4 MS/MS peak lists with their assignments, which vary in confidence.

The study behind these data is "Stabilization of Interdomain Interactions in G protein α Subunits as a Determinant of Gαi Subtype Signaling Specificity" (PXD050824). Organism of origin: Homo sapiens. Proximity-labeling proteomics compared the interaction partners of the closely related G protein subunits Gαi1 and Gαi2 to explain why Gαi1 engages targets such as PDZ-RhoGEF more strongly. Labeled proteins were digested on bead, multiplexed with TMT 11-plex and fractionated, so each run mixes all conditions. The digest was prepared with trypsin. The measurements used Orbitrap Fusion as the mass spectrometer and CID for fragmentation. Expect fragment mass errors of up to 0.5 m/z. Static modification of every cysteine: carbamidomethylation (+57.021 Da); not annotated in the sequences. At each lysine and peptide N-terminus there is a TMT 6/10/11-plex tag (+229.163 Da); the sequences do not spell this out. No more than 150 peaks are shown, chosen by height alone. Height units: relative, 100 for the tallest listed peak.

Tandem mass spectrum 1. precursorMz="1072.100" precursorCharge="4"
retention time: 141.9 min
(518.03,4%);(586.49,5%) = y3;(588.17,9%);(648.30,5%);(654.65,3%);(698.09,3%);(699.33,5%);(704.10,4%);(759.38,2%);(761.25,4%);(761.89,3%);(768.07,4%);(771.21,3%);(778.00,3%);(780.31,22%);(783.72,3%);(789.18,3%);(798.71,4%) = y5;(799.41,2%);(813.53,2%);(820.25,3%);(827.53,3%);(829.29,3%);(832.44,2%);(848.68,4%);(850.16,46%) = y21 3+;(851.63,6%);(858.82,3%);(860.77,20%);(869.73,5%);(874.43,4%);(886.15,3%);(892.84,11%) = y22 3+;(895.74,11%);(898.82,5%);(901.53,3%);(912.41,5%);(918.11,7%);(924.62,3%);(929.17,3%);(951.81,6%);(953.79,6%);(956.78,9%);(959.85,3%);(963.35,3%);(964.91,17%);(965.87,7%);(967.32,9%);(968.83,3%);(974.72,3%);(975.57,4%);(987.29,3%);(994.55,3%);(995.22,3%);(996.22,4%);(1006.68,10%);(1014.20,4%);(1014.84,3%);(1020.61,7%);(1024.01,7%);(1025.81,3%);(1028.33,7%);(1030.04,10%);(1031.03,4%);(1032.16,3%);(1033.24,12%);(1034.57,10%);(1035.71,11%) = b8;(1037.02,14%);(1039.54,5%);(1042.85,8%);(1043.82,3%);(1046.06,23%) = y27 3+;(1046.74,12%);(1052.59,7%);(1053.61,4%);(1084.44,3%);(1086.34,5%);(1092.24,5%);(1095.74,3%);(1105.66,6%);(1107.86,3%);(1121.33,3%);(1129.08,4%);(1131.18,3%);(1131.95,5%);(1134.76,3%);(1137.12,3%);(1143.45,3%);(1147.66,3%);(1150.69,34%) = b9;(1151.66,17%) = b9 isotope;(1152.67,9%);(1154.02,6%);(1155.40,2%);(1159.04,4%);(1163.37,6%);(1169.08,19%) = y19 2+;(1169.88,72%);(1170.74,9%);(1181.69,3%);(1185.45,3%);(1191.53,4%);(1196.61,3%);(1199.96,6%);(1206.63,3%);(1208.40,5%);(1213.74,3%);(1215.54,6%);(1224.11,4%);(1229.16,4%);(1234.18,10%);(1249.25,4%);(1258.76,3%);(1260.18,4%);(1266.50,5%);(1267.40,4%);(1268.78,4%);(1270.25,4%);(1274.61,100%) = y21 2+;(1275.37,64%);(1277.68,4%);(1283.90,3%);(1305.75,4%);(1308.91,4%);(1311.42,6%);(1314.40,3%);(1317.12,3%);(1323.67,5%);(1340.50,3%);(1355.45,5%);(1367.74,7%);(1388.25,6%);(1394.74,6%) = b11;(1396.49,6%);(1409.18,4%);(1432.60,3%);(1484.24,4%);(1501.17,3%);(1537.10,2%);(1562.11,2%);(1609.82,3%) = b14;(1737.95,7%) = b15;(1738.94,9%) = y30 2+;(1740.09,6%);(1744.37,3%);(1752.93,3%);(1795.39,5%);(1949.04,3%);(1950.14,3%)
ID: LSSSFGNLDPFGTGQPLPPLQIPQQTAQHSIVLPLK at M+1
Estimated probability: 40%
Could also be: something unlisted (confidence 60%)

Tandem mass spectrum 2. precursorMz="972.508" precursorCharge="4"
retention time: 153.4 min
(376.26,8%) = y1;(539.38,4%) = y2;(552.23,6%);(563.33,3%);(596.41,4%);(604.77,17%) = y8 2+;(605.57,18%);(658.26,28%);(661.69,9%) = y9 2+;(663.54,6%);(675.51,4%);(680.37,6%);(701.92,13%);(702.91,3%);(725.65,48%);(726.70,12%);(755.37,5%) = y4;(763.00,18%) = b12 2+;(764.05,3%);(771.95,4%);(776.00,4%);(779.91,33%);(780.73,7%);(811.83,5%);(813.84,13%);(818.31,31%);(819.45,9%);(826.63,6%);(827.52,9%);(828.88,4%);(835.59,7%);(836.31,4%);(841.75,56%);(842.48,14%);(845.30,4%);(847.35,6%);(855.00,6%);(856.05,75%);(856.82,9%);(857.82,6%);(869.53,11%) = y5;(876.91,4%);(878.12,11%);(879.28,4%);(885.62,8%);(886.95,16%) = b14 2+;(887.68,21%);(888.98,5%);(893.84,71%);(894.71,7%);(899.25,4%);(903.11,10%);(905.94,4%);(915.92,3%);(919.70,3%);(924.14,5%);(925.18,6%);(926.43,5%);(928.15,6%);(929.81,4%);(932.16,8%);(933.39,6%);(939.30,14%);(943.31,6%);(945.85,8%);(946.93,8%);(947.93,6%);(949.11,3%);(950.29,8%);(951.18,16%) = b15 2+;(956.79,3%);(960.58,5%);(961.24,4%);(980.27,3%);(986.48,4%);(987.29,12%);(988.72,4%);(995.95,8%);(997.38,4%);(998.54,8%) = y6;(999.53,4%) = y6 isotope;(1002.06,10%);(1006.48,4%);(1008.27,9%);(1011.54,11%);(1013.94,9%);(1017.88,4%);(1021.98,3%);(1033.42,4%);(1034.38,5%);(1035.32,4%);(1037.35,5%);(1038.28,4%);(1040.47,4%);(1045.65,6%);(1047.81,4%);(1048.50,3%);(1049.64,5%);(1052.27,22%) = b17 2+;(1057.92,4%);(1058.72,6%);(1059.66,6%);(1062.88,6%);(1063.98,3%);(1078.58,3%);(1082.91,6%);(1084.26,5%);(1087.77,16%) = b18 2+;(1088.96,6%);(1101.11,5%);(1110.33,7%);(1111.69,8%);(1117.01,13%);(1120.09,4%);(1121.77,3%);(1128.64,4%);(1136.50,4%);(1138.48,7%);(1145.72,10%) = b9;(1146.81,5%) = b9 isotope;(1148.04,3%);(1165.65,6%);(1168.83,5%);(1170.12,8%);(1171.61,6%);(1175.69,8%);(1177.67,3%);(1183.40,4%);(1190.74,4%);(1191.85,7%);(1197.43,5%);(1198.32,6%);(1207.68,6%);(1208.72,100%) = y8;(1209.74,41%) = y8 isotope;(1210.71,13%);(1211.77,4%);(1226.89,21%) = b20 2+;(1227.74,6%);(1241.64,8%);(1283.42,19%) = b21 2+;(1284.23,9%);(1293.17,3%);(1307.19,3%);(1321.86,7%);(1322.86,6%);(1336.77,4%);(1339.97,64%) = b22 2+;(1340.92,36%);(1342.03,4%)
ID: GFDPVSTVLHELTFQAMAYDLLPIENDTYK at M+1
Estimated probability: 98%
Could also be: none in contention
Formula: C173[13C]8H275N37[15N]2O53S
Stretches of unproven order: G1-L9, H10-L12, T13-F14, A16-M17, Y19-D20, P23-I24, D27-T28

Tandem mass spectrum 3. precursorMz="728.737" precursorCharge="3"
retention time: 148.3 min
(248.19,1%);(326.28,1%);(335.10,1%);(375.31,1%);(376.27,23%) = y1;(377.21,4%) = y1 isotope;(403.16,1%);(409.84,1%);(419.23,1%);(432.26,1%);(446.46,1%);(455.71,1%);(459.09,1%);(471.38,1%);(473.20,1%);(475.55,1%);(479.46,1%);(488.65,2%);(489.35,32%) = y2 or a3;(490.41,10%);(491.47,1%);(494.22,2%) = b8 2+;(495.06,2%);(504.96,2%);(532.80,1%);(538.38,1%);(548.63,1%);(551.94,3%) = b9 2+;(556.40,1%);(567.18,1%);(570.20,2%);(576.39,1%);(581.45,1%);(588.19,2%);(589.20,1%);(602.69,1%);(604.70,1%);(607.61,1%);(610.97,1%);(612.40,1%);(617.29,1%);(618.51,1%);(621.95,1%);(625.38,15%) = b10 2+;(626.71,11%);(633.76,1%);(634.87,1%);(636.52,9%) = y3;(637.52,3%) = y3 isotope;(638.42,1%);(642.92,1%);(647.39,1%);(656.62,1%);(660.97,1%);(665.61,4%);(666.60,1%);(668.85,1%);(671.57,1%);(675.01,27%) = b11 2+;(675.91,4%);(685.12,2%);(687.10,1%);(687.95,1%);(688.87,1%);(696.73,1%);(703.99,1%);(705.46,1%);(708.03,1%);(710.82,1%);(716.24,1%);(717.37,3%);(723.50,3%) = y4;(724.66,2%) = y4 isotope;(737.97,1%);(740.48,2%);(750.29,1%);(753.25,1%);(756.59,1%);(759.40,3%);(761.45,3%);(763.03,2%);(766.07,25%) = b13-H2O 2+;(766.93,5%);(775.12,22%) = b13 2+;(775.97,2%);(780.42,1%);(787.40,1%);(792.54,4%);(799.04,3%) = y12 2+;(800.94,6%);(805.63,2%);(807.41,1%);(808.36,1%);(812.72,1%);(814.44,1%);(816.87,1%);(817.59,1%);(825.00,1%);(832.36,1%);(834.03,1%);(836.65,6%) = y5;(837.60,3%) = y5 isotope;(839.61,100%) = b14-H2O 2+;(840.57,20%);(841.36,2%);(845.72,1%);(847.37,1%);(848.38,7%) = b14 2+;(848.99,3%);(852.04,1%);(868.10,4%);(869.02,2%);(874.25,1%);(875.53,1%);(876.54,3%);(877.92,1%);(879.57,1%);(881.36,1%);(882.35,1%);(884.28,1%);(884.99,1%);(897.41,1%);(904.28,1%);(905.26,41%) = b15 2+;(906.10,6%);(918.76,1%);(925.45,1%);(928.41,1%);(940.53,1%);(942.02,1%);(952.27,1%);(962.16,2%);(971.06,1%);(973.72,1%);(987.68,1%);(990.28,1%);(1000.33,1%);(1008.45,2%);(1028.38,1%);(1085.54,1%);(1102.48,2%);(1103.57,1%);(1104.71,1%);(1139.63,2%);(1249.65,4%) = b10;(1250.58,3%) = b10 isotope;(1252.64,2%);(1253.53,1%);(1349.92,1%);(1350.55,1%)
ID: SEAAN(+0.98)GNLDFVLSFLK
Estimated probability: 45%
Could also be: SEAANGN(+0.98)LDFVLSFLK (confidence 45%)

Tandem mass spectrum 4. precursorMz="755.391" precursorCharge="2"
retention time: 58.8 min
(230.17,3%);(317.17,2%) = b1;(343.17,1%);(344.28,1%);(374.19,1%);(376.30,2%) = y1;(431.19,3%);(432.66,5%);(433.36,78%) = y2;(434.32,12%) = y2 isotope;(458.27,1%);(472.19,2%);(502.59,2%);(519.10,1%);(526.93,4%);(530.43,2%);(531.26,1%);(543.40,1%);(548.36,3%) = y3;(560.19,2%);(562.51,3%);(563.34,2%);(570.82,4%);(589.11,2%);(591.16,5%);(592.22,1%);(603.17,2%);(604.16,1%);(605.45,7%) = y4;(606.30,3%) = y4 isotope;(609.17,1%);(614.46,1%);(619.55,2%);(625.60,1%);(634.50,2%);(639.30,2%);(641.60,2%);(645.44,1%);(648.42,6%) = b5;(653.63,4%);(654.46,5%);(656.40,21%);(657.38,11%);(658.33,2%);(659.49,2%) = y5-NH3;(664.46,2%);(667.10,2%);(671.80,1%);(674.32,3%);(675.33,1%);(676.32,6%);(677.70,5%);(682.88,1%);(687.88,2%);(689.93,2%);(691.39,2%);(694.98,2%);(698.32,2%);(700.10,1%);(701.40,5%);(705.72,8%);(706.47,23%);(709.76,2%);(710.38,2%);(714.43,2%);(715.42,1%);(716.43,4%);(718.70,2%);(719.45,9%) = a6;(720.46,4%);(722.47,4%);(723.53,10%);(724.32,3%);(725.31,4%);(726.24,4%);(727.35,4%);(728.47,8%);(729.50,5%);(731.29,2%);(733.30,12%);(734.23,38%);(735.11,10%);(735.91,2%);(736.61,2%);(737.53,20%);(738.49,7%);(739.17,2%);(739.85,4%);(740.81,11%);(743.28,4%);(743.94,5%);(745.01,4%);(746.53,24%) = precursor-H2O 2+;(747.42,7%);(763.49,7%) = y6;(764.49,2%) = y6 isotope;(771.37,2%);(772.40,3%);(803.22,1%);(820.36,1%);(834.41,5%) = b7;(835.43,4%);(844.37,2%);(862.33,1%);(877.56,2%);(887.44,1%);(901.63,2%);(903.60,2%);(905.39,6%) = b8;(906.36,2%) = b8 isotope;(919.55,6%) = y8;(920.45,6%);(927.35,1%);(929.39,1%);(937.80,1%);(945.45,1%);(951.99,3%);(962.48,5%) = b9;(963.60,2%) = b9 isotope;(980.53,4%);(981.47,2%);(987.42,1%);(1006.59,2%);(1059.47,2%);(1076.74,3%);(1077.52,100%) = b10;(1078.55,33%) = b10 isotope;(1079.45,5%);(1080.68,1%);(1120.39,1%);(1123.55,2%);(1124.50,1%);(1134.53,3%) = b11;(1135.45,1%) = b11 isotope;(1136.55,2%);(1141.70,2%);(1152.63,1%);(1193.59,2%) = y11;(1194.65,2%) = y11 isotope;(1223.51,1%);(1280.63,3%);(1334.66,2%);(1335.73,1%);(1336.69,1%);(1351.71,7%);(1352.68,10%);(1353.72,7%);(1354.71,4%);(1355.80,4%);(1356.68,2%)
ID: SGGCGVSAGN(+0.98)GK
Estimated probability: 99%
Could also be: none in contention
Formula: C55[13C]8H106N16[15N]2O22S
Stretches of unproven order: G2-C4